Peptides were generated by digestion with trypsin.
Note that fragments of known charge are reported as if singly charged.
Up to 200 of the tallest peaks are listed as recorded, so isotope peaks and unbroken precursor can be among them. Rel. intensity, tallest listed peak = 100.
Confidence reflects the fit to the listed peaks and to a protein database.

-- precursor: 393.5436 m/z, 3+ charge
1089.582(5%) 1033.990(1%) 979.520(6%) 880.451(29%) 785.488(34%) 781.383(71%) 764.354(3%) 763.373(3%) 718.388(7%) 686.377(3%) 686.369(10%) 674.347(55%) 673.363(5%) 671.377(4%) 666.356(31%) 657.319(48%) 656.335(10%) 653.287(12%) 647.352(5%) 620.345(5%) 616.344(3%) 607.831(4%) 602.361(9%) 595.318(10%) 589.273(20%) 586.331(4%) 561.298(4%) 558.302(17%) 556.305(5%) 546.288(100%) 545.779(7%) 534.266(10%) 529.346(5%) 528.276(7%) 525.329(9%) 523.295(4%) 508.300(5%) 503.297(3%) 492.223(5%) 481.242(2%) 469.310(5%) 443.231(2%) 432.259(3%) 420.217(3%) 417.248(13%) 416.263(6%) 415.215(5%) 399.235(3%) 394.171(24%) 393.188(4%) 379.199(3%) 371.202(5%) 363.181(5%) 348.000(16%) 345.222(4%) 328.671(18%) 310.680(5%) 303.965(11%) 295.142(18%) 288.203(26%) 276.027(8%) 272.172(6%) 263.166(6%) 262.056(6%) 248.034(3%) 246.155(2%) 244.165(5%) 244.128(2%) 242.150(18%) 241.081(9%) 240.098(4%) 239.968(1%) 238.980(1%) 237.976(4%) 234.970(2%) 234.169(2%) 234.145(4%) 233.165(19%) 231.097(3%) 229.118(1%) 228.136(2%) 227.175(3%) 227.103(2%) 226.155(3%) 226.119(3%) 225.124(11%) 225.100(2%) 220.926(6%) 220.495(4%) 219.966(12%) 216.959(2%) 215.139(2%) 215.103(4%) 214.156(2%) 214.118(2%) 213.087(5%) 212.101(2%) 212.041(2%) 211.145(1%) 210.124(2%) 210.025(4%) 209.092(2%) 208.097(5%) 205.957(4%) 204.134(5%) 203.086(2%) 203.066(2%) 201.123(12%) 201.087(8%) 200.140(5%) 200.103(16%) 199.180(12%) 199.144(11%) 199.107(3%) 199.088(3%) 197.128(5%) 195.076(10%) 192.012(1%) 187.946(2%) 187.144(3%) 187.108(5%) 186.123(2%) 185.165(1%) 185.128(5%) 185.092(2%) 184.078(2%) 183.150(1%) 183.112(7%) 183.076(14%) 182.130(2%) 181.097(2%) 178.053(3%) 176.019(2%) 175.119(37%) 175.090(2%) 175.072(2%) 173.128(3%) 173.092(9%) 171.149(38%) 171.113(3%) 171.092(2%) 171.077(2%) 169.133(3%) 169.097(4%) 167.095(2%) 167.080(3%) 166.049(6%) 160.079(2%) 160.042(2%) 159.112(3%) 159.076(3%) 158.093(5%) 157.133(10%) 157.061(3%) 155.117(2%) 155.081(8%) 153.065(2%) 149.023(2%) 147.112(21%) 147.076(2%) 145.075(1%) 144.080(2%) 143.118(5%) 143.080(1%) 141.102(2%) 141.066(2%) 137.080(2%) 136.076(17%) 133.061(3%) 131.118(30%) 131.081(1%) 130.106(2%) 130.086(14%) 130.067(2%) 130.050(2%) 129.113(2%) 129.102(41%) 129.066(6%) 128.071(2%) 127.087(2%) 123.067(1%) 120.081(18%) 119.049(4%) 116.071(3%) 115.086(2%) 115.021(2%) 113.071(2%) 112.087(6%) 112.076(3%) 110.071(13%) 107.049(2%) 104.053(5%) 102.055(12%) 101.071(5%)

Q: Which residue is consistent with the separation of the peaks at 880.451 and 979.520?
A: A gap of 99.069 fits valine (V), residue mass 99.068.

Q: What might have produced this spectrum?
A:
1. AQVVDAYREK | 99%

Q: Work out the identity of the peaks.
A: Imm-Q (101.071), Imm-E (102.055), Imm-R-NH3 (112.087), y1-H2O (129.102), Imm-R (129.113), y2-NH3(2+) (130.067), y1-NH3 (130.086), Imm-Y (136.076), Imm-Y+i (137.080), y1 (147.112), b2-NH3 (183.076), b2-NH3+i (184.078), b2 (200.103), y3 (432.259), b8-H2O(2+) (443.231), y9-NH3(2+) (545.779), y4 (595.318), y5 (666.356), y6-H2O (763.373), y6-NH3 (764.354), y6 (781.383), y7 (880.451), y8 (979.520)

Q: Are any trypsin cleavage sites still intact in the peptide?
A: The missed-cleavage count is 1, with no cut after R8.

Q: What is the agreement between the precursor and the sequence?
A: The calculated value is m/z 393.5437, and the resulting error is -0.1 ppm.